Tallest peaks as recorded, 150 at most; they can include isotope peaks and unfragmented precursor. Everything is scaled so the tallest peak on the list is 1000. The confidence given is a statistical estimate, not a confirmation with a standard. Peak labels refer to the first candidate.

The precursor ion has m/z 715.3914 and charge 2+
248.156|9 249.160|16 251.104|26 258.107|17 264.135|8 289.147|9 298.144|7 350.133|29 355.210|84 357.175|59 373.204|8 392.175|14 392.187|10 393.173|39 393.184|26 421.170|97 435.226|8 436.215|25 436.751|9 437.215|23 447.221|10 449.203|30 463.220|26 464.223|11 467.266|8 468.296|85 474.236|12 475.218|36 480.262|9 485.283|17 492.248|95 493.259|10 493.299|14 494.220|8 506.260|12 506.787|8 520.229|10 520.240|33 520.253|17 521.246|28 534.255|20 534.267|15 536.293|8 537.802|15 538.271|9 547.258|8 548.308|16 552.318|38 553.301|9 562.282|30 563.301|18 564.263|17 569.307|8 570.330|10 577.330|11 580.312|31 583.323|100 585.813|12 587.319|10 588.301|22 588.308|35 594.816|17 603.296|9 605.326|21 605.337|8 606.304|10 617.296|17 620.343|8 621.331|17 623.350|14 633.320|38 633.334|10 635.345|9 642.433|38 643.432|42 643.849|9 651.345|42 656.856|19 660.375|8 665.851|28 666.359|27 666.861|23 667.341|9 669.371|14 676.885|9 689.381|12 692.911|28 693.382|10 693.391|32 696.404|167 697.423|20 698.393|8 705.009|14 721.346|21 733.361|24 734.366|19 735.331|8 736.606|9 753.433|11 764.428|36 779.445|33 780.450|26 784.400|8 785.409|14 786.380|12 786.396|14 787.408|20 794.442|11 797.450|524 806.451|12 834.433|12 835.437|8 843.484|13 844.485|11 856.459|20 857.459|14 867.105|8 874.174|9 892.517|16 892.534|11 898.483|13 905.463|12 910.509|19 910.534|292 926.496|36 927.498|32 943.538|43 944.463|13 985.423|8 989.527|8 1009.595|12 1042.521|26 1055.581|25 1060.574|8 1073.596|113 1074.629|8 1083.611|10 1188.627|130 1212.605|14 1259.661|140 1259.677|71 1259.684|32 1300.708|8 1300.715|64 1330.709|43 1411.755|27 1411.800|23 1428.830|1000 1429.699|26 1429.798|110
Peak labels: 797.45 = y7; 910.53 = y8; 696.40 = y6; 1259.66 = y11; 1188.63 = y10; 1073.60 = y9; 583.32 = y5; 421.17 = int AADY; 492.25 = a5; 468.30 = y4; 355.21 = y3; 357.18 = b4; 1330.71 = y12; 633.32 = b6; 779.45 = y7-H2O; 520.24 = b5; 350.13 = int ADY; 665.85 = y12²⁺; 780.45 = y7-H2O 13C; 463.22 = int ADYI; 1055.58 = y9-H2O; 437.22 = int DLHA; 605.33 = a6; 656.86 = y12-H2O²⁺; 258.11 = int AAD; 621.33 = y11-H2O²⁺; 594.82 = y10²⁺; 892.52 = y8-H2O; 1212.61 = b11; 944.46 = b9-H2O; 585.81 = y10-H2O²⁺; 464.22 = int ADYI 13C; 633.33 = b12-H2O²⁺
Best match: VAADYITLDLHAK
Estimated confidence: secure, 99%
Chemical formula: C65H104N16O20; Calculated monoisotopic mass: 1428.7613 Da; Mass error: +4.9 ppm; Backbone bonds with an ion: 11 of 12; Source protein: Adenine deaminase (ade, A0A3M7LA50); Protein positions: 485-497; Neutral mass: 1428.768 Da

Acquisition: Species: Chryseobacterium nematophagum. The sample: material: culture supernatant (secreted proteins); time: overnight culture; extract: TCA precipitation. Enzymatic digestion was performed using trypsin. Measured on timsTOF HT.